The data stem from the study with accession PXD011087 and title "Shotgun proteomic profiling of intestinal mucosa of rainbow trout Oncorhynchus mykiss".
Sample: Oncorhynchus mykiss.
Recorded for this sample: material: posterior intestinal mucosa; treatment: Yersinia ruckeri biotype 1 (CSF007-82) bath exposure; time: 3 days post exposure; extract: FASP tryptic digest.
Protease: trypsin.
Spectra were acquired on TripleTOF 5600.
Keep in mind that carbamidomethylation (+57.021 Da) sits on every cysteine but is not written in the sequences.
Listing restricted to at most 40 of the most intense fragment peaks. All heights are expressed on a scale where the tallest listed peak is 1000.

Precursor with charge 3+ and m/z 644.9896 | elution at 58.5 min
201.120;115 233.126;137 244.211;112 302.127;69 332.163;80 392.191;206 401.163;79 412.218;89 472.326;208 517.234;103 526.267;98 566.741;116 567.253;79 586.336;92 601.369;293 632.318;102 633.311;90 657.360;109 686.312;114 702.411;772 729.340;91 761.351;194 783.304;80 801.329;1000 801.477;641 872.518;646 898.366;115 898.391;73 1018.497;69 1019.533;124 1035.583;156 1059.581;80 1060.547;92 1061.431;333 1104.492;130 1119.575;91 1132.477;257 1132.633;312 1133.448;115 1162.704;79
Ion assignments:
472.326  y4
601.369  y5
702.411  y6
801.477  y7
872.518  y8
1035.583  y9
1132.633  y10
526.267  b5
686.312  b6
801.329  b7
401.163  b7^2
898.391  b8
1061.431  b9
1132.477  b10
566.741  b10^2
1104.492  a10
Best candidate: RPSANCDPYAVTEALIR
Posterior probability: 0.65
Alternative assignments: RPSANCDPYAVTEAIIR 0.30